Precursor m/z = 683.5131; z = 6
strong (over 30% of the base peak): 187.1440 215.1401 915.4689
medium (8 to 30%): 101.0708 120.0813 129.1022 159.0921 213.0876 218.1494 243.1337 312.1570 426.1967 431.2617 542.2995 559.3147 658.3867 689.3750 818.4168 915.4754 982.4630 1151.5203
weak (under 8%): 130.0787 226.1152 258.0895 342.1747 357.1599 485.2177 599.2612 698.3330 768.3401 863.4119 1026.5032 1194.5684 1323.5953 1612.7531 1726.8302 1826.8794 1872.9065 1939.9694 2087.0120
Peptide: TLVSSHHGYPDEKDLFIFWNKIPDVNQPC(+57.02)VQNVAK (confidence 90%)
PTMs: carbamidomethylation on C29 | Calculated mass: 4095.0313 Da | Mass error: +0.9 ppm | Share of listed intensity explained: 83% | Bond coverage: 13 of 34
Fragment matches:
- y8, 915.47
- a2, 187.14
- b2, 215.14
- y6, 658.39
- imm F, 120.08
- imm W, 159.09
- b9, 982.46
- y1-H2O, 129.10
- imm Q, 101.07
- y5-NH3, 542.30
- y7, 818.42
- y5, 559.31
- internal PD, 213.09
- y2, 218.15
- internal PDV, 312.16
- internal PDVN, 426.20
- y4, 431.26
- b11, 1194.57
- y9-NH3, 1026.50
- b16, 1826.88
- internal PDEKDL, 698.33
- internal PC(+57.02)VQN, 599.26
- internal QPC(+57.02)V, 485.22
- internal VNQ, 342.17
- b17, 1939.97
- b18, 2087.01
- internal PC(+57.02)V, 357.16
- b12, 1323.60
- internal PC(+57.02), 258.09

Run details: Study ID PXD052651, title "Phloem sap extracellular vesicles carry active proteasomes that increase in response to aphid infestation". Sample species: Cucumis melo var. momordica. Sample details: material: phloem sap extracellular vesicles. Digestion protease: trypsin. MS used: TripleTOF 5600.